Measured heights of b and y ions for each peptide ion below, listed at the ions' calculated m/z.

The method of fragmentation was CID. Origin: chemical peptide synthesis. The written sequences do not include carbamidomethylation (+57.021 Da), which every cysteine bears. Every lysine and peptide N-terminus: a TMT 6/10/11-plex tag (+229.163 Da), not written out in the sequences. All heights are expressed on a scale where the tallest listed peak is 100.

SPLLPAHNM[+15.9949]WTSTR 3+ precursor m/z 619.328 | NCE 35
317.20	11	b1
363.20	7	y3
464.25	14	y4
473.29	25	b7++
524.74	39	y8++
527.34	43	b3
530.31	39	b8++
560.25	7	y9++
603.83	21	b9++
608.78	29	y10++
640.42	100	b4
650.33	25	y5
665.32	7	y11++
696.87	11	b10++
737.48	4	b5
747.39	7	b11++
770.39	14	y13++
797.36	18	y6
808.51	61	b6
841.43	7	b13++
911.40	36	y7
945.57	4	b7
1048.46	11	y8
1119.50	4	y9
1216.55	7	y10

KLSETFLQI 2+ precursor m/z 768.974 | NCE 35
260.16	1	y2
458.80	5	b4++
509.32	11	b5++
582.86	46	b6++
587.43	3	b1
639.40	52	b7++
700.51	2	b2
703.43	100	b8++
787.54	1	b3
916.59	4	b4
1017.63	4	b5
1164.70	8	b6
1277.79	17	b7

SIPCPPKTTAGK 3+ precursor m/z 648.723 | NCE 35
317.20	18	b1
376.28	3	y1
430.29	26	b2
433.30	5	y2
504.33	4	y3
532.35	2	y6++
580.87	3	y7++
605.38	8	y4
619.87	8	b7++
629.40	65	y8++
670.39	4	b8++
687.37	8	b4
706.43	8	y5
709.42	7	y9++
720.92	5	b9++
756.44	4	b10++
757.94	100	y10++
784.42	1	b5
784.95	3	b11++
814.48	11	y11++
1160.74	2	y7
1257.79	3	y8

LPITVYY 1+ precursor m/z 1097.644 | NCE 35
343.25	42	b1
345.14	3	y2
440.31	7	b2
444.21	2	y3
553.39	29	b3
654.44	67	b4
753.51	100	b5
755.40	31	y6
916.57	50	b6

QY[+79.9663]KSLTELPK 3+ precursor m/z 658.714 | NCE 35
358.23	3	b1
376.28	14	y1
473.33	88	y2
479.76	5	b3++
523.28	2	b4++
579.82	16	b5++
586.41	23	y3
601.26	2	b2
630.34	14	b6++
687.44	3	y8++
694.86	58	b7++
715.46	11	y4
751.41	100	b8++
799.93	3	b9++
808.96	9	y9++
816.50	22	y5
929.59	3	y6
1016.62	2	y7
1158.63	3	b5
1501.81	2	b8

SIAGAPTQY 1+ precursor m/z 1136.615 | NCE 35
317.20	2	b1
430.29	14	b2
501.32	24	b3
508.24	8	y4
558.34	42	b4
579.28	1	y5
629.38	100	b5
707.34	3	y7
726.43	2	b6
820.42	3	y8
827.48	12	b7
955.54	42	b8

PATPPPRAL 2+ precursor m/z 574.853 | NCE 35
203.14	1	y2
277.18	1	y5++
325.70	1	y6++
327.22	1	b1
398.26	33	b2
456.29	10	y4
473.79	42	b7++
499.31	100	b3
509.31	20	b8++
553.35	76	y5
596.36	1	b4
650.40	97	y6
693.41	1	b5
751.45	24	y7
790.47	1	b6
822.48	10	y8

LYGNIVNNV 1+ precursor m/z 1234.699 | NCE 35
506.32	17	b2
563.34	8	b3
677.38	67	b4
790.47	95	b5
889.53	100	b6
892.45	9	y8
1003.58	61	b7
1117.62	66	b8

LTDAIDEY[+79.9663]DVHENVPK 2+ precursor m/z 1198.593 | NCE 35
376.28	4	y1
444.30	1	b2
473.33	21	y2
559.33	16	b3
572.40	3	y3
630.37	3	b4
686.44	5	y4
743.45	5	b5
769.86	2	y10++
815.48	4	y5
855.88	1	b12++
858.48	19	b6
883.91	1	y12++
912.90	1	b13++
919.43	1	y13++
952.54	7	y6
962.43	1	b14++
976.95	1	y14++
987.52	4	b7
1010.96	1	b15++
1027.47	2	y15++
1051.61	12	y7
1166.64	100	y8
1230.55	2	b8
1345.58	8	b9
1409.67	2	y9
1444.64	4	b10
1538.71	6	y10
1581.70	3	b11
1653.74	3	y11
1710.75	3	b12
1824.79	2	b13
1837.86	7	y13
1923.86	13	b14

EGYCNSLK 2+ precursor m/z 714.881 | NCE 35
359.21	11	b1
376.28	15	y1
416.23	4	b2
489.36	8	y2
576.39	100	y3
579.30	12	b3
690.43	5	y4
739.33	7	b4
850.47	5	y5
853.37	10	b5
940.40	3	b6
1013.53	2	y6
1053.49	5	b7
1070.55	9	y7

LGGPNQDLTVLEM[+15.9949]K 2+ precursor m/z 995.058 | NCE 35
765.44	20	y4
911.48	100	b7
965.55	20	y6
1078.64	60	y7
1224.68	40	b10
1337.76	40	b11
1466.81	40	b12
1646.86	20	y13

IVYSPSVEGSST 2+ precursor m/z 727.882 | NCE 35
294.13	2	y3
343.25	46	b1
351.15	5	y4
442.32	27	b2
480.19	45	y5
579.26	7	y6
605.39	86	b3
666.29	9	y7
692.42	57	b4
763.35	25	y8
789.47	4	b5
850.38	45	y9
876.50	14	b6
975.57	100	b7
1013.44	18	y10
1104.61	46	b8
1112.51	34	y11
1161.64	23	b9
1248.67	36	b10

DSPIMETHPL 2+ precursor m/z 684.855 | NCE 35
229.15	24	y2
345.20	7	b1
366.21	5	y3
432.23	5	b2
467.26	9	y4
469.24	2	y8++
512.76	2	y9++
529.28	3	b3
570.78	100	b8++
596.30	6	y5
619.31	22	b9++
642.37	30	b4
727.34	4	y6
773.41	19	b5
840.43	3	y7
902.45	49	b6
937.48	5	y8
1003.50	84	b7
1024.51	6	y9
1140.56	47	b8

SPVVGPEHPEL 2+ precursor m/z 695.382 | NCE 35
261.14	2	y2
317.20	12	b1
358.20	54	y3
361.18	1	y6++
439.22	3	y8++
495.26	9	y4
513.32	14	b3
516.79	100	b8++
537.28	2	y10++
565.31	14	b9++
612.39	32	b4
624.30	3	y5
629.84	85	b10++
669.41	23	b5
721.35	5	y6
766.47	2	b6
778.37	16	y7
877.44	10	y8
895.51	49	b7
976.51	1	y9
1032.57	92	b8
1073.56	11	y10